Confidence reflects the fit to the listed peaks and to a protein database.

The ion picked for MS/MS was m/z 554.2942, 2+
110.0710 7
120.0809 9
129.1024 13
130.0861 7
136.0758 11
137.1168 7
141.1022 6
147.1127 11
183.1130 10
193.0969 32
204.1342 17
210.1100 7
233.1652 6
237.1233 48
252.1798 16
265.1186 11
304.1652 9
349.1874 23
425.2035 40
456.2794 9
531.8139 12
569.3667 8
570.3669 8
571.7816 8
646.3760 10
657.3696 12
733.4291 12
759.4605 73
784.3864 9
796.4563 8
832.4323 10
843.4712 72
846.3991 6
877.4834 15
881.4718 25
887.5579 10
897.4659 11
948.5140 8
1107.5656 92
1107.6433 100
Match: TYSVEYLPK(+8) (45%)
Neutral mass: 1106.574 Da
Marked peaks: 136.0758 (imm. Y), 137.1168 (y1-H2O+), 237.1233 (a2+), 252.1798 (y2+), 265.1186 (b2+), 657.3696 (y5+), 843.4712 (y7+)

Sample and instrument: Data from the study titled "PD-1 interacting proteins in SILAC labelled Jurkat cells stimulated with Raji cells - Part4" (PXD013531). The origin of the sample is Homo sapiens. Sample details: strain: Jurkat T cells with heavy-labelled Raji B cells; material: PD-1-OST affinity-purified complexes from cell lysate; extract: Strep-Tactin affinity purification. Enzyme used for proteolysis: trypsin. The measurements were made on Orbitrap Fusion Lumos. Peaks come from MaxQuant's processed lists, in which most multiply charged fragments are given as 1+.